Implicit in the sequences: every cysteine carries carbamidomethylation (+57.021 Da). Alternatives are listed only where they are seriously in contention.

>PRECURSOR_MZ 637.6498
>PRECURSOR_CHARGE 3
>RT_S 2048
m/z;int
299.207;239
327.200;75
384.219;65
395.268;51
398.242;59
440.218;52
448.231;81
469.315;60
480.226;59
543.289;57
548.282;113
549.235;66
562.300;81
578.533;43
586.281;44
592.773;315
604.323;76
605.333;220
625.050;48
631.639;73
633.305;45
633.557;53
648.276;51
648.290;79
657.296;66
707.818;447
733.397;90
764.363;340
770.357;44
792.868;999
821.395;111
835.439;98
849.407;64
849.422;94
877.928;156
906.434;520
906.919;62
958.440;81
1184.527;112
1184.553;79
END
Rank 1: VGGIGITEPEHGSDAVNMK
Confidence: 99%
Mods: none; Chemical formula: C80H131N23O29S; Calculated monoisotopic mass: 1909.9204 Da; Mass error: +3.8 ppm; Share of listed intensity explained: 70%; Bond coverage: 12 of 18; Species: Candidatus Lokiarchaeum; Precursor neutral mass: 1909.928 Da
Fragment assignments: 299.207 -> a4+ | 327.200 -> b4+ | 384.219 -> b5+ | 562.300 -> y5+ | 592.773 -> y11++ | 631.639 -> precursor-H2O+++ | 648.290 -> y12-H2O++ | 657.296 -> y12++ | 707.818 -> y13++ | 764.363 -> y7+ | 792.868 -> y15++ | 821.395 -> y8+ | 849.407 -> y16++ | 877.928 -> y17++ | 906.434 -> y18++ | 958.440 -> y9+ | 1184.527 -> y11+

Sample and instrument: Material from Candidatus Lokiarchaeum ossiferum was analysed. The study asks which proteins interact with the archaeal actin homologue (Lokiactin) in the Asgard archaeon Candidatus Lokiarchaeum ossiferum, as part of work on actin-dependent protrusion dynamics and crawling motility. Formaldehyde-crosslinked enrichment cultures were lysed, and Lokiactin complexes were immunoprecipitated with an anti-Lokiactin antibody, with IgG beads as the negative control, in replicate pull-downs. The sample: material: formaldehyde-crosslinked cell lysate; treatment: IgG beads (control); extract: immunoprecipitation, on-bead digest. For digestion, trypsin was used. Instrument: timsTOF HT.